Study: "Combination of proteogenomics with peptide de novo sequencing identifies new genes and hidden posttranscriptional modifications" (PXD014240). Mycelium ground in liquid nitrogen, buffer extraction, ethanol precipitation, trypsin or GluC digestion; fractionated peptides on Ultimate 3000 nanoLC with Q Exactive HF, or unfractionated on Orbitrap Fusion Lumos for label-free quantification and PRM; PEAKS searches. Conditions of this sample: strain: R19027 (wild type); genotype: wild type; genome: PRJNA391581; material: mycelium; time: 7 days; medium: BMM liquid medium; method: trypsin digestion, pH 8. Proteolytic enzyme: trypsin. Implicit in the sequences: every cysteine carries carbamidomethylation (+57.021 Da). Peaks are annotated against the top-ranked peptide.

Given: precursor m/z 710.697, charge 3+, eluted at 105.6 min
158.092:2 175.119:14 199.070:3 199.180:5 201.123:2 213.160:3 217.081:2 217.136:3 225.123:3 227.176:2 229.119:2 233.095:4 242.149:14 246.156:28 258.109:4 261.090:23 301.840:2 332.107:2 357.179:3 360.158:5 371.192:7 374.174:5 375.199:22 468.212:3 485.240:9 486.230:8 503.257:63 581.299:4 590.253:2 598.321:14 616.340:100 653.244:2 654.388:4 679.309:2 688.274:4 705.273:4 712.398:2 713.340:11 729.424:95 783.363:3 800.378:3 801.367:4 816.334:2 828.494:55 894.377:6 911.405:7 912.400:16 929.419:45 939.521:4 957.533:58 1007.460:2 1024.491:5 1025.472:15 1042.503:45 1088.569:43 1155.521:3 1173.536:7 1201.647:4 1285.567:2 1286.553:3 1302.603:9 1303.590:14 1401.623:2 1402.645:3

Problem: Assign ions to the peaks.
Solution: y1-17 = 158.092, y1 = 175.119, int SE-18 = 199.070, int LL-28 = 199.180, int LD-28 = 201.123, int VL = 213.160, int SE = 217.081, b2-17 = 225.123, int LL = 227.176, int LD = 229.119, int ME-28 = 233.095, b2 = 242.149, y2 = 246.156, int QE = 258.109, int ME = 261.090, int DSE = 332.107, int MEV = 360.158, b3 = 371.192, int EIM = 374.174, y3 = 375.199, b4-17 = 468.212, b4 = 485.240, y4-17 = 486.230, y4 = 503.257, b5 = 598.321, y5 = 616.340, y6-17 = 712.398, b6 = 713.340, y6 = 729.424, b7 = 800.378, y7 = 828.494, b8-18 = 911.405, b8-17 = 912.400, b8 = 929.419, y8-18 = 939.521, y8 = 957.533, b9-18 = 1024.491, b9-17 = 1025.472, b9 = 1042.503, y9 = 1088.569, b10-18 = 1155.521, b10 = 1173.536, y10 = 1201.647, b11-17 = 1285.567

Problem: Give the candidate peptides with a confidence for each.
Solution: LQENLDSEIMEVLLQEAR
Probability: 0.99

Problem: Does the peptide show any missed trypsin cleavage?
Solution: Zero missed sites.

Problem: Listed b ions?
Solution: b2, b3, b4, b5, b6, b7, b8, b9 and b10.

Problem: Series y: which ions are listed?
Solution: y1, y2, y3, y4, y5, y6, y7, y8, y9 and y10.

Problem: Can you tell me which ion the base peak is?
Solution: m/z 616.340: y5, the last 5 residues (LQEAR), charge 1+.